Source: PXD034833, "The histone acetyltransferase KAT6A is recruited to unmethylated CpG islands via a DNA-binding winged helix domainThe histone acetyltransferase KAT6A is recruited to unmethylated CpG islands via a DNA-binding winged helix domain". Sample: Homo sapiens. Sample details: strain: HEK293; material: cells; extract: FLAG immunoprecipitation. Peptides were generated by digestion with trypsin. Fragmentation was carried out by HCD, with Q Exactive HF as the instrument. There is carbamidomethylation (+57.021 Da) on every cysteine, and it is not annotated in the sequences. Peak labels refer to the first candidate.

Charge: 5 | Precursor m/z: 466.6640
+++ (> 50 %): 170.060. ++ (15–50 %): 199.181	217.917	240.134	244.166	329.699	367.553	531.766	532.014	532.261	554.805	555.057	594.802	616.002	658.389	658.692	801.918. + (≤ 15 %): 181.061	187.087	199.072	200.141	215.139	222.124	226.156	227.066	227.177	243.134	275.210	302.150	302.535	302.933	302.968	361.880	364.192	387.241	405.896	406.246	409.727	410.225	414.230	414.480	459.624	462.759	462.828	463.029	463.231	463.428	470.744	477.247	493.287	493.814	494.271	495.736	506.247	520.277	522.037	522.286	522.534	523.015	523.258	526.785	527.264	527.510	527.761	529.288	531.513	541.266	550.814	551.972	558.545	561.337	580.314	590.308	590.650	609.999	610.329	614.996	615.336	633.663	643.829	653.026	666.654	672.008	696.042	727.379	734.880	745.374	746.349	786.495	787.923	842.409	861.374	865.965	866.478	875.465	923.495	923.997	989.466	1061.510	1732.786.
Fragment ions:
199.181	a2
226.156	y2-H2O
227.177	b2
244.166	y2
302.150	PGF internal
329.699	y6++
367.553	y10+++
405.896	y11+++
529.288	y14+++
561.337	y5
615.336	b10++
616.002	y16+++
658.389	y6
658.692	y17+++
696.042	b18+++
746.349	PYVRDD internal
786.495	y7
865.965	y15-H2O++
923.495	y16++
923.997	y16++ isotope
Peptide: LLEKPYVRDDDKAKPGFLPK
ID confidence: 0.99
Close rivals: none in contention
Modified residues: none
Molecular formula: C108H173N27O30
Theoretical neutral mass: 2328.2842 Da
Matched intensity: 28%
Bond coverage: 10 of 19
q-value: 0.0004
Protein: Protein PRRC2C (PRRC2C, Q9Y520)
Residues: 1317-1336
Organism: Homo sapiens
Residues the ladder does not order: P5-Y6, V7-D9, D11-A13, G16-L18, P19-K20